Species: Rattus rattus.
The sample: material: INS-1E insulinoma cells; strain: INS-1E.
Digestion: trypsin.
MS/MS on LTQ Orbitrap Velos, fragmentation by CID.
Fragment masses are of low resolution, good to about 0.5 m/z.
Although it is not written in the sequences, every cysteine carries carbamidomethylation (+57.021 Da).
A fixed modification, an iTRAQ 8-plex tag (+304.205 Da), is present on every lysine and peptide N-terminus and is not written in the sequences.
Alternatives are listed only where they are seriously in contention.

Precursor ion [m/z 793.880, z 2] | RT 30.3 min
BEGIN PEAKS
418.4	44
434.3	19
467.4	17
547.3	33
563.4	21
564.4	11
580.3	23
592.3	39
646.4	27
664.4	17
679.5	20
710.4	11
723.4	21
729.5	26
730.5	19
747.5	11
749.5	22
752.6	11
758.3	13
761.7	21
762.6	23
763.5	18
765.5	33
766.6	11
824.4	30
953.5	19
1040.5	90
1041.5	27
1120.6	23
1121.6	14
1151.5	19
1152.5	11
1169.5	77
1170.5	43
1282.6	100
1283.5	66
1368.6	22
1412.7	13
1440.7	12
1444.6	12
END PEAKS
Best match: LESENNEYER - 99%
Modified residues: only the fixed ones; Elemental formula: C59[13C]7H103N18[15N]O26; Explained intensity: 44%; Backbone bonds with an ion: 7 of 9; Precursor neutral mass: 1585.745 Da
Peaks accounted for:
  418.4 b1
  467.4 y3
  547.3 b2
  710.4 y5
  763.5 b4
  824.4 y6
  953.5 y7
  1040.5 y8
  1041.5 y8 13C
  1120.6 b7
  1121.6 b7 13C
  1151.5 y9-H2O
  1169.5 y9
  1170.5 y9 13C
  1412.7 b9